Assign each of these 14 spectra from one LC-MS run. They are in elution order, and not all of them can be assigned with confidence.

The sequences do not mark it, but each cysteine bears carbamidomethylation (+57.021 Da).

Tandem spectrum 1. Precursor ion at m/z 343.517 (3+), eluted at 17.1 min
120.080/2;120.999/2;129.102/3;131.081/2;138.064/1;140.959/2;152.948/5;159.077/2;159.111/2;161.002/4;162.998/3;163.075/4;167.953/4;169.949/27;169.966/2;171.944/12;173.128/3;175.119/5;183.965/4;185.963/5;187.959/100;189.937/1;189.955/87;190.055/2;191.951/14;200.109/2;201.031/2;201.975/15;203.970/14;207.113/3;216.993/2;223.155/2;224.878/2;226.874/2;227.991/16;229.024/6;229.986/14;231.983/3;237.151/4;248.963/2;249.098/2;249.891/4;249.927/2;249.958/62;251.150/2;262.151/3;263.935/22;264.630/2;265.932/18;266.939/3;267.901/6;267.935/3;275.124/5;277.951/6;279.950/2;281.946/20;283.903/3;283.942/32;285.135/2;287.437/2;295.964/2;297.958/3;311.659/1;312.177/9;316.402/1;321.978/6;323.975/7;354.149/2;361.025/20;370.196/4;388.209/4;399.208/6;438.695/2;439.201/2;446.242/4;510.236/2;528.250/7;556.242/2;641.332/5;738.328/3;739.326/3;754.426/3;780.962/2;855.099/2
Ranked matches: {"HHLIEHSR": "90%"}
Matched intensity: 8%
Cleavages seen: 7 of 7
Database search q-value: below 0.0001
Stretches of unproven order: none
Explained peaks: 138.06: b2²⁺, 175.12: y1, 200.11: y3²⁺, 251.15: b4²⁺, 262.15: y2, 264.63: y4²⁺, 275.12: b2, 370.20: b3-H2O, 388.21: b3, 399.21: y3, 446.24: y7²⁺, 510.24: y4-H2O, 528.25: y4, 641.33: y5, 754.43: y6

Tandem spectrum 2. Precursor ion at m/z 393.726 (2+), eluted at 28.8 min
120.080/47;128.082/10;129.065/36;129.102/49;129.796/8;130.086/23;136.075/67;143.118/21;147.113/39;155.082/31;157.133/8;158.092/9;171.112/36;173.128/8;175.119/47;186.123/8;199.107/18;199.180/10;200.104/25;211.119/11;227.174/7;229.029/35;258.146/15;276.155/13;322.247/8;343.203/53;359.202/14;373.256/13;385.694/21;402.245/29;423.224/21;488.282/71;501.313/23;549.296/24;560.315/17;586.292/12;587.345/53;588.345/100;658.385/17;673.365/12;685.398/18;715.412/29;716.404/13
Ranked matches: {"AGAVDVVR": "99%"}
Matched intensity: 26%
Cleavages seen: 6 of 7
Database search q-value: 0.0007
Stretches of unproven order: none
Explained peaks: 129.07: b2, 158.09: y1-NH3, 175.12: y1, 200.10: b3, 373.26: y3, 488.28: y4, 587.35: y5, 658.39: y6, 715.41: y7

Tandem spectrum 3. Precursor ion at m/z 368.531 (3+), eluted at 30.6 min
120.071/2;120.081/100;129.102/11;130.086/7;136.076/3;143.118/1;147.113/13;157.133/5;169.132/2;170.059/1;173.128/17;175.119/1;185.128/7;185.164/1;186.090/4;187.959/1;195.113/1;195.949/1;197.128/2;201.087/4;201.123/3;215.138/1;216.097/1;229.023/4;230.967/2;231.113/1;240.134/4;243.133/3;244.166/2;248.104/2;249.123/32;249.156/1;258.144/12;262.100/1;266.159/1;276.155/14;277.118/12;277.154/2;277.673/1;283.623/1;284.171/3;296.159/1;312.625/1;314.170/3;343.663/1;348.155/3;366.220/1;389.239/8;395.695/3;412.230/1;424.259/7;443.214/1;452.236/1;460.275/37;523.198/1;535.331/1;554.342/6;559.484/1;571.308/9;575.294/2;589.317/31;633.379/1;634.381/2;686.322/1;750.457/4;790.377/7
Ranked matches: {"SLISQYQHK": "90%"}
Matched intensity: 17%
Cleavages seen: 6 of 8
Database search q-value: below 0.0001
Stretches of unproven order: S1-L2, S4-Q5
Explained peaks: 129.10: y1-H2O, 130.09: y1-NH3, 136.08: Y immonium, 147.11: y1, 173.13: a2, 201.12: b2, 266.16: y2-H2O, 284.17: y2, 343.66: y5-NH3²⁺, 395.70: y6²⁺, 412.23: y3, 452.24: y7²⁺, 575.29: y4, 686.32: y5-NH3, 790.38: y6

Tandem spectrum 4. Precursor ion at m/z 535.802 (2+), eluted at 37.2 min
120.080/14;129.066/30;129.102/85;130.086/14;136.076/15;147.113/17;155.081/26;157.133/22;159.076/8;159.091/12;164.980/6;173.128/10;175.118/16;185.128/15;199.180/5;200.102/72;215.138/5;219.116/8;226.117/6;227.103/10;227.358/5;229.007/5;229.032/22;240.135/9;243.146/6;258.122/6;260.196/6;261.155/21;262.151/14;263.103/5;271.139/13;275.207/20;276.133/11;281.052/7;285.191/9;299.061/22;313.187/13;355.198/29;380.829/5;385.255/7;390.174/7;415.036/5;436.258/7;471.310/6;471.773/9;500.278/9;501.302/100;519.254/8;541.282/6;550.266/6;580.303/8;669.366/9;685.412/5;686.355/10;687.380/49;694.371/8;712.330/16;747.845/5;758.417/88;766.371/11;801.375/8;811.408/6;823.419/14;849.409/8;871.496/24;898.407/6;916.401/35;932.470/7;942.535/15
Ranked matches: {"GAAIAWPEKK": "99%"}
Matched intensity: 58%
Cleavages seen: 7 of 9
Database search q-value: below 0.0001
Stretches of unproven order: G1-A2, P7-E8
Explained peaks: 129.07: b2, 129.10: y1-H2O, 130.09: y1-NH3, 147.11: y1, 157.13: AI-CO internal, 159.09: W immonium, 185.13: AI internal, 200.10: b3, 227.10: PE internal, 258.12: AW internal, 275.21: y2, 285.19: a4, 313.19: b4, 355.20: PEK internal, 436.26: y7²⁺, 471.77: y8²⁺, 501.30: y4, 669.37: y5-H2O, 687.38: y5, 758.42: y6, 871.50: y7, 942.54: y8
Further peaks fit a co-eluting peptide: GVDDGEDIPR [z=2] - 175.12: y1, 385.26: y3, 500.28: y4, 801.38: y7, 916.40: y8

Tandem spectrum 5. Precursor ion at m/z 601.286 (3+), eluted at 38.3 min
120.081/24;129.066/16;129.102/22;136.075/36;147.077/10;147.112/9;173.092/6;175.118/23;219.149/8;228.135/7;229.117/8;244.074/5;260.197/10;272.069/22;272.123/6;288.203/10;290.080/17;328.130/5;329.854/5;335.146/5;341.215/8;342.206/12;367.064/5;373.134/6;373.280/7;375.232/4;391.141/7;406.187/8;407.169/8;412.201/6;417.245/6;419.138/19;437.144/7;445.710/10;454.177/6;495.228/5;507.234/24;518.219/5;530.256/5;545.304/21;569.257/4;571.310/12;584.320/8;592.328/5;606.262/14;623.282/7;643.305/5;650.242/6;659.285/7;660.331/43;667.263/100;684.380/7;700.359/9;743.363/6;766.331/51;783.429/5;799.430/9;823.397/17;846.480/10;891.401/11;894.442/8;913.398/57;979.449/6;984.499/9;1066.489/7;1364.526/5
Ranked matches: {"QASHAQLGDAYDQEIR": "99%"}
Matched intensity: 30%
Cleavages seen: 10 of 15
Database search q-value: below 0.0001
Stretches of unproven order: Q1-A5, G8-D9
Explained peaks: 136.08: Y immonium, 175.12: y1, 288.20: y2, 373.13: DQE internal, 406.19: b4-H2O, 407.17: b4-NH3, 412.20: y6²⁺, 417.25: y3, 445.71: b9-H2O²⁺, 495.23: b5, 545.30: y4, 606.26: b6-NH3, 623.28: b6, 643.31: y5-NH3, 660.33: y5, 823.40: y6, 891.40: b9-NH3, 894.44: y7, 979.45: b10, 1066.49: y9
Further peaks fit a co-eluting peptide: ECFVCTACR [z=2] - 290.08: b2, 507.23: y4, 667.26: y5, 766.33: y6, 913.40: y7

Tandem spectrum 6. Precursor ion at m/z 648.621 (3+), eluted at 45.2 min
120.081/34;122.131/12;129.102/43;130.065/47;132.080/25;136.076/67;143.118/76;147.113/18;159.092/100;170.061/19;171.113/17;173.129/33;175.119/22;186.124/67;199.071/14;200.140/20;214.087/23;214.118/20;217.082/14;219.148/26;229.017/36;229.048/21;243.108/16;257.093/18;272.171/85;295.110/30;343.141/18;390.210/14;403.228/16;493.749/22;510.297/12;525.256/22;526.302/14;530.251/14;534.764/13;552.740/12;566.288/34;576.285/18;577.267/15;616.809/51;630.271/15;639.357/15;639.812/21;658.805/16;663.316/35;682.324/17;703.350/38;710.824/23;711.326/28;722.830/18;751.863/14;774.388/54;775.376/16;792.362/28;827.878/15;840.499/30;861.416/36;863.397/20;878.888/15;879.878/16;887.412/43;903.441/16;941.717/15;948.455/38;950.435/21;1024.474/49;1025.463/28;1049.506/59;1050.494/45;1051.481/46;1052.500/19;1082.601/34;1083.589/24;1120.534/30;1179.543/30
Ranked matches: {"WSSYGNEATSSAHYVER": "99%"}
Matched intensity: 29%
Cleavages seen: 12 of 16
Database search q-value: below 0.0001
Stretches of unproven order: W1-S3, N6-E7, V15-E16
Explained peaks: 136.08: Y immonium, 159.09: W immonium, 175.12: y1, 343.14: b3-H2O, 403.23: y3, 525.26: y9²⁺, 566.29: y4, 682.32: y12²⁺, 703.35: y5, 710.82: y13²⁺, 711.33: y13²⁺ isotope, 774.39: y6, 792.36: y14²⁺, 861.42: y7, 948.46: y8, 1049.51: y9, 1120.53: y10

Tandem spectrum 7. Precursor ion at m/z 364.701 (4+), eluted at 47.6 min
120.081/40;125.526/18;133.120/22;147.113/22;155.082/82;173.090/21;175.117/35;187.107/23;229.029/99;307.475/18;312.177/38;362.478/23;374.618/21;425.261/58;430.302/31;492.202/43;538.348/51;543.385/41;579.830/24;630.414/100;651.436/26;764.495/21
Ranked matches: {"EAPPCHLLIIHR": "99%"}
Matched intensity: 34%
Cleavages seen: 6 of 11
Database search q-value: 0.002
Stretches of unproven order: E1-P3, P4-L7
Explained peaks: 173.09: a2, 175.12: y1, 312.18: y2, 425.26: y3, 492.20: PPCH internal, 538.35: y4, 579.83: y9²⁺, 651.44: y5

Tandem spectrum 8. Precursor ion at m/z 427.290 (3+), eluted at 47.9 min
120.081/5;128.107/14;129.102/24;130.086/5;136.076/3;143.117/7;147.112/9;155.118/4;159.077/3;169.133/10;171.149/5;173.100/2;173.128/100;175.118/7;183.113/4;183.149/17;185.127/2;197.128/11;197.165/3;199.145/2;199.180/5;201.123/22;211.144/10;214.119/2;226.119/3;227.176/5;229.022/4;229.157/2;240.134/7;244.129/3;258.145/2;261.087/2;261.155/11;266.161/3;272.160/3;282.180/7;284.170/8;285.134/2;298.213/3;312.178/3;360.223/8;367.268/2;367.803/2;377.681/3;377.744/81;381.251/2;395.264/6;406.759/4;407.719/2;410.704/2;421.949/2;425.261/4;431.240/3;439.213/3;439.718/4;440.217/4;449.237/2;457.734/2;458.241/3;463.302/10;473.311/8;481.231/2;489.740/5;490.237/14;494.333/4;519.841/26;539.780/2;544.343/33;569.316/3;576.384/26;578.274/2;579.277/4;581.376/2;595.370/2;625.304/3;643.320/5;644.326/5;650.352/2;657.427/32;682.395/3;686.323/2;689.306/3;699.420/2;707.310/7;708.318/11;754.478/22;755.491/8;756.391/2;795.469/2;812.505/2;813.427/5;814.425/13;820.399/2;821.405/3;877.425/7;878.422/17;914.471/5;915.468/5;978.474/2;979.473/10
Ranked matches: {"KLLIIISRPAR": "90%"}
Matched intensity: 12%
Cleavages seen: 6 of 10
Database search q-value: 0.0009
Stretches of unproven order: I6-A10
Explained peaks: 169.13: b3-H2O²⁺, 175.12: y1, 406.76: y7²⁺, 463.30: y8²⁺, 519.84: y9²⁺, 569.32: y5-NH3, 576.38: y10²⁺, 682.40: y6-NH3, 699.42: y6, 795.47: y7-NH3, 812.51: y7
Further peaks fit a co-eluting peptide: VPLAIVNK [z=2] - 147.11: y1, 197.13: b2, 261.16: y2, 360.22: y3, 381.25: b4, 473.31: y4, 494.33: b5, 544.34: y5, 657.43: y6, 754.48: y7

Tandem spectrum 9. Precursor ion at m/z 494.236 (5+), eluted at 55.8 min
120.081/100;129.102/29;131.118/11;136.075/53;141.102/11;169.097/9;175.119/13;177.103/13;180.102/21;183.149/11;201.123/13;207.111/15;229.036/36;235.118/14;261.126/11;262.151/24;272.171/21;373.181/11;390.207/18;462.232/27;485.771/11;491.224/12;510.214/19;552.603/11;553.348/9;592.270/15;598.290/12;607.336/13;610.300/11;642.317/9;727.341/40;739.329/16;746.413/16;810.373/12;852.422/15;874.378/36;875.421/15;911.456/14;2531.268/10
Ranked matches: {"FSPANYDQAHLHPHLFSDQSR": "90%"}
Matched intensity: 35%
Cleavages seen: 5 of 20
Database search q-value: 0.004
Stretches of unproven order: F1-H14, L15-F16, S17-D18
Explained peaks: 120.08: F immonium, 136.08: Y immonium, 175.12: y1, 207.11: a2, 262.15: y2, 373.18: y3-NH3, 390.21: y3, 592.27: y5, 852.42: y7

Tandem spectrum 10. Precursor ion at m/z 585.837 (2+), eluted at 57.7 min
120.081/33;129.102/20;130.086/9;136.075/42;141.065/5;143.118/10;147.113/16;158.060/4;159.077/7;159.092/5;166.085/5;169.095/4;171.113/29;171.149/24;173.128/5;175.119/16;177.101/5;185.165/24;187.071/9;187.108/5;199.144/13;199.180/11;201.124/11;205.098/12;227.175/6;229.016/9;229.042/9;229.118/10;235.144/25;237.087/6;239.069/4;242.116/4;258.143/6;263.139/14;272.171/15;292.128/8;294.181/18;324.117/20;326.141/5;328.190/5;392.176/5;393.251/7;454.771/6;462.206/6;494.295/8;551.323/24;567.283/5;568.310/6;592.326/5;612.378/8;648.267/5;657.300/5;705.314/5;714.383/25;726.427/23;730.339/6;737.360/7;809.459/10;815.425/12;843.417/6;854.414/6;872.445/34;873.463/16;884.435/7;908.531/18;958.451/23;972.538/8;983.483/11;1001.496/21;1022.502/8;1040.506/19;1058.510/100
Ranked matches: {"VVVM[Oxidation]NNILPR": "90%"}
Matched intensity: 16%
Cleavages seen: 6 of 9
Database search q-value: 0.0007
Stretches of unproven order: N6-L8
Explained peaks: 171.15: a2, 175.12: y1, 199.14: b2, 272.17: y2, 612.38: y5, 726.43: y6, 809.46: y7-CH4SO, 873.46: y7, 908.53: y8-CH4SO, 972.54: y8

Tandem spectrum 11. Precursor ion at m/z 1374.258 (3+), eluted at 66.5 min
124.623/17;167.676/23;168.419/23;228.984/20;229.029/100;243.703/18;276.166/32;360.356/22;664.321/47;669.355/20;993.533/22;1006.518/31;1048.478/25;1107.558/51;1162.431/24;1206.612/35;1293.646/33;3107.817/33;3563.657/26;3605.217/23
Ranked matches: {"TESVSEASTRPEGESDLECADSSCNESVTTQLSSVDTR": "60%", "something else": "40%"}
Explained peaks: 276.17: y2, 664.32: y6, 1006.52: y9, 1048.48: b10, 1107.56: y10, 1206.61: y11, 1293.65: y12

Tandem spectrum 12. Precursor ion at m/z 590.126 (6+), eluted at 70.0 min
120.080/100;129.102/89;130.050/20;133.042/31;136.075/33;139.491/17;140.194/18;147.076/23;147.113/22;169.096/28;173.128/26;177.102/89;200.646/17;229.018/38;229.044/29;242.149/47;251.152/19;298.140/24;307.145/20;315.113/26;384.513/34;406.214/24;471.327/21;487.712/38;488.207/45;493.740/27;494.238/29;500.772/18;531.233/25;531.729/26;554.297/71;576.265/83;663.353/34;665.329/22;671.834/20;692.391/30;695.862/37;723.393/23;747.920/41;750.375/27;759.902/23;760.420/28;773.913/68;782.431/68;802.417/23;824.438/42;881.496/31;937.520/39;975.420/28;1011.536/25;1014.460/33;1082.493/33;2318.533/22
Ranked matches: {"LRHEFDSEHVPDLTKEPYVQDIHSVGSLCK": "90%"}
Matched intensity: 32%
Cleavages seen: 8 of 29
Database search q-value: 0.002
Stretches of unproven order: L1-E8, V10-Y18, V19-D21, I22-H23, V25-L28
Explained peaks: 120.08: F immonium, 129.10: y1-H2O, 133.04: C(cam) immonium, 136.08: Y immonium, 147.11: y1, 307.15: y2, 384.51: b9³⁺, 494.24: QDIH internal, 500.77: y9²⁺, 576.27: b9²⁺, 663.35: y6, 665.33: b11-H2O²⁺, 671.83: y12²⁺, 750.38: y7, 1014.46: b8

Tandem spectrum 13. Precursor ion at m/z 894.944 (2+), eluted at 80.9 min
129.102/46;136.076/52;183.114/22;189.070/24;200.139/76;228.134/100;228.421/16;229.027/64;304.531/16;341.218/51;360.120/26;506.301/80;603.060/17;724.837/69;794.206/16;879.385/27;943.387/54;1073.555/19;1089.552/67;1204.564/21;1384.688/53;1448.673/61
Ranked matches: {"NLIPM[Oxidation]DPNGLSDPYVK": "90%"}
Matched intensity: 66%
Cleavages seen: 5 of 15
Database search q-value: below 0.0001
Stretches of unproven order: N1-L2, P4-M5, P7-D12, P13-K16
Explained peaks: 129.10: y1-H2O, 136.08: Y immonium, 200.14: a2, 228.13: b2, 341.22: b3, 360.12: PM[Oxidation]D internal, 506.30: y4, 724.84: y13²⁺, 1089.55: y10, 1204.56: y11, 1448.67: y13

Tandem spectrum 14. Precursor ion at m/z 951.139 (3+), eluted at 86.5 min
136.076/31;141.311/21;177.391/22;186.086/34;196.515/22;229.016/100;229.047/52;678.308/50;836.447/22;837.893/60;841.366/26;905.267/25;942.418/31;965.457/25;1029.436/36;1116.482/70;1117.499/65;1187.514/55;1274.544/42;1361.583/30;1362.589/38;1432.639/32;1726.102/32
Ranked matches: {"GQLTNIVHGSVLSLASSASSTYSSAEER": "90%"}
Matched intensity: 52%
Cleavages seen: 10 of 27
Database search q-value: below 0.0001
Stretches of unproven order: G1-Q2, L3-L14, S23-R28
Explained peaks: 136.08: Y immonium, 186.09: b2, 678.31: y6, 841.37: y7, 942.42: y8, 1029.44: y9, 1116.48: y10, 1187.51: y11, 1274.54: y12, 1361.58: y13, 1362.59: y13 isotope, 1432.64: y14

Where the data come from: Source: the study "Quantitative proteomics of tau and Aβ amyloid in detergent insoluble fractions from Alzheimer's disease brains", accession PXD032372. The sample is from Homo sapiens. The sample: material: frontal cortex; clinical group: Alzheimer's disease. Protease: trypsin. Fragmentation: HCD; instrument: Orbitrap Eclipse.